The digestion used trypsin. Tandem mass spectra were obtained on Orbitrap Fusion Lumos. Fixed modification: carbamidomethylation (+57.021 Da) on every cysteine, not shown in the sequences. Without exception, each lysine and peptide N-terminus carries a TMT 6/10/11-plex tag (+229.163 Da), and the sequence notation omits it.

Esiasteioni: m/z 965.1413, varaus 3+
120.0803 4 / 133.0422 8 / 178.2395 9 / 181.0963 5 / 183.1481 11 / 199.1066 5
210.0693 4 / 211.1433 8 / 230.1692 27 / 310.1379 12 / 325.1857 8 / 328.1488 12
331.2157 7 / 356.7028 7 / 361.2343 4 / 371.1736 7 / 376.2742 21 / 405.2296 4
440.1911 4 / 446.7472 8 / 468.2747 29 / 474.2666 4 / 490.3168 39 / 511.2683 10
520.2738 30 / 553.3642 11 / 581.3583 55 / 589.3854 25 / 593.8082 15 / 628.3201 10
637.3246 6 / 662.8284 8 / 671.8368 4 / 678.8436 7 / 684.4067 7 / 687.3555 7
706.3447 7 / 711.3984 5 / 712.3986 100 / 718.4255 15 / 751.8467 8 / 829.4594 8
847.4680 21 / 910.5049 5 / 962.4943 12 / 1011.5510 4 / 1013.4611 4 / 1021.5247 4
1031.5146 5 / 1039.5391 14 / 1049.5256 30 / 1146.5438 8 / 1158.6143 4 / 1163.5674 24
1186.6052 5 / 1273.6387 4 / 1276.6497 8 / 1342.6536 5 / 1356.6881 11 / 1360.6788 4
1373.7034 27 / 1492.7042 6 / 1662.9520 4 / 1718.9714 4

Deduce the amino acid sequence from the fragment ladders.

From precursor m/z 965.1413 and charge 3+, the neutral mass comes to 2892.402 Da.

Reading the y ions from the C-terminus, with water plus a proton (19.018) as the start:
y1 376.2742: +357.2564 = K(+229.16)
y2 490.3168: +114.0426 = N
y3 589.3854: +99.0686 = V
y4 718.4255: +129.0401 = E
y5 847.4680: +129.0425 = E
y6 962.4943: +115.0263 = D
y7 1049.5256: +87.0313 = S
y8 1163.5674: +114.0418 = N
y9 1276.6497: +113.0823 = L/I
y10 1373.7034: +97.0537 = P
Between the last y ion and the whole peptide (MH+): 1519.71 = an open gap

b series (read from the N-terminus; start 1.007, a proton):
b1 331.2157: +330.2084 = T with the terminal +229.16
b2 468.2747: +137.0590 = H
b3 581.3583: +113.0836 = L/I
b4 712.3986: +131.0403 = M
b6 910.5049: +198.1063 = possibly P + T (order not shown)
b7 1039.5391: +129.0342 = E
b8 1186.6052: +147.0661 = F
b9 1273.6387: +87.0335 = S
b10 1360.6788: +87.0401 = S

Between the cleavages of b 1360.6788 and y 1373.7034, by the precursor mass: 160.03 = C(+57.02)

Sequence with mass gaps: THLM[gap 198.1063]EFSSCPLNSDEEVNK. L stands for leucine or isoleucine, which have the same mass.

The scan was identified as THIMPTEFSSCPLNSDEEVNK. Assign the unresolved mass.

198.1063 = PT (calculated 198.100)
Total: 2892.404 Da calculated, 2892.402 Da from the precursor.

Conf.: 99%
Matched peaks: 712.40 b4 | 581.36 b3 | 490.32 y2 | 1049.53 y7 | 520.27 b7^2+ | 468.27 b2 | 1373.70 y10 | 230.17 intact tag | 589.39 y3 | 1163.57 y8 | 376.27 y1 | 847.47 y5 | 718.43 y4 | 593.81 b8^2+ | 1039.54 b7 | 962.49 y6 | 310.14 int. PTE-H2O | 328.15 int. PTE | 1356.69 y10-NH3 | 553.36 a3 | 183.15 int. PL-CO | 511.27 b7-H2O^2+ | 628.32 b9-H2O^2+ | 751.85 b11-H2O^2+ | 1146.54 y8-NH3 | 325.19 int. PLN | 133.04 immonium C(cam) | 829.46 y5-H2O | 446.75 b6-H2O^2+ | 1276.65 y9 | 211.14 int. PL | 687.36 y10^2+ | 356.70 b4^2+ | 371.17 int. CPL | 678.84 y10-NH3^2+ | 331.22 b1 | 684.41 a4 | 637.32 b9^2+ | 199.11 int. PT | 1342.65 b10-H2O | 1031.51 y7-H2O | 910.50 b6 | 1186.61 b8 | 181.10 int. PT-H2O | 1273.64 b9 | 1011.55 a7 | 120.08 immonium F | 405.23 b5^2+ | 1021.52 b7-H2O | 1158.61 a8 | 1360.68 b10 | 671.84 b10-H2O^2+